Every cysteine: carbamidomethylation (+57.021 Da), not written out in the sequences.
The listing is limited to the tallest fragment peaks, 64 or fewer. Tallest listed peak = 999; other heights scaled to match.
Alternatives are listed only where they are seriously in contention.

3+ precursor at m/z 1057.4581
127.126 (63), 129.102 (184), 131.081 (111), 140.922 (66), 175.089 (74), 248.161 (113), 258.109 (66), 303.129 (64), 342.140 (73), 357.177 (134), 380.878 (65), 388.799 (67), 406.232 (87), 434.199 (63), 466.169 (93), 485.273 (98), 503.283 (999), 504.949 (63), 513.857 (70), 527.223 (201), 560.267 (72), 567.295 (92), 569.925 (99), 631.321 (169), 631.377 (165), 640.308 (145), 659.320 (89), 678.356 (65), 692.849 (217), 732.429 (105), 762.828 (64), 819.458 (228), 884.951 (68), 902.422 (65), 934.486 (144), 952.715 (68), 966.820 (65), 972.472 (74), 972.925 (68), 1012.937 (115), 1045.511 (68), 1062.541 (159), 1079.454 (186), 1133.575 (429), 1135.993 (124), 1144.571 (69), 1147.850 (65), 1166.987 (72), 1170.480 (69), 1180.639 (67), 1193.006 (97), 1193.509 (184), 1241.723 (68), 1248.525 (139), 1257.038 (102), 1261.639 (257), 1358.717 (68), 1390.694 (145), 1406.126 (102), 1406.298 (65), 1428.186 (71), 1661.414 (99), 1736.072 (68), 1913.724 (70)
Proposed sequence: GTGSGGQLQDLDCSSSDDEGAAQN[+0.9840]STKPSATK [90%]
Modifications: deamidation on N24 | Share of listed intensity explained: 64% | Backbone bonds with an ion: 15 of 31 | Taxon: Homo sapiens
Ions assigned:
248.161 → y2
406.232 → y4
503.283 → y5
631.377 → y6
732.429 → y7
819.458 → y8
934.486 → y9
1062.541 → y10
1133.575 → y11
567.295 → y11^2
1261.639 → y13
631.321 → y13^2
1390.694 → y14
1193.006 → y23^2
1257.038 → y24^2
1406.126 → y27^2
303.129 → b4
129.102 → y1-18
485.273 → y5-18
1045.511 → y10-17
1012.937 → y20-17^2
1248.525 → y24-17^2
342.140 → b5-18
527.223 → b7-18
640.308 → b8-18
131.081 → a2
258.109 → internal-EGA
357.177 → internal-LQD
1193.509 → y23^2 iso1

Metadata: Sample species: Homo sapiens. Sample conditions: clinical group: histologically normal; time: adult; material: pancreas; extract: basic reversed-phase peptide fractionation; method: basic reversed-phase fractionation, LTQ Orbitrap Elite; fraction: 13. Cleavage enzyme: trypsin. Note that fragmentation was by HCD.